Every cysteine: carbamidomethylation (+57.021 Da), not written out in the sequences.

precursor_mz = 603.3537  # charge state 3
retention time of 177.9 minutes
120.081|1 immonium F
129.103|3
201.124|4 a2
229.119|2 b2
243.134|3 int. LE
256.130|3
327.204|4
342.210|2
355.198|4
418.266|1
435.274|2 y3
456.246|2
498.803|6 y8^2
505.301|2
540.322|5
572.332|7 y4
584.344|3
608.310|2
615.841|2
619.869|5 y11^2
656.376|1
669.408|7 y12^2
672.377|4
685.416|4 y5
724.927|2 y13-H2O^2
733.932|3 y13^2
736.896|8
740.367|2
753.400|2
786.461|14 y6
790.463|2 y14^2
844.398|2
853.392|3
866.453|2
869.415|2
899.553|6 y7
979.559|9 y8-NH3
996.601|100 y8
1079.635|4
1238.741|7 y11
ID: EVLEVGGKPLTIHFLR (99%)
Mods: none
Molecular formula: C84H138N22O22
Calculated mass: 1807.0356 Da
Matched intensity: 75%
Backbone bonds with an ion: 10 of 15
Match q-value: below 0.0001

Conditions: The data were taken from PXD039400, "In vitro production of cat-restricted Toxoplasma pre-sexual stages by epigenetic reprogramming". Species listed for the study: Homo sapiens and Toxoplasma gondii RH. Conditions of this sample: strain: RH AP2XII-1 mAID / AP2XI-2 mAID; material: infected human foreskin fibroblast cells; genotype: AP2XII-1 and AP2XI-2 conditional double knockdown (auxin-inducible degron); treatment: indole-3-acetic acid (AP2 depletion); time: 48 h; medium: DMEM with 10% fetal bovine serum. Proteins were digested with trypsin. Which instrument? Q Exactive HF.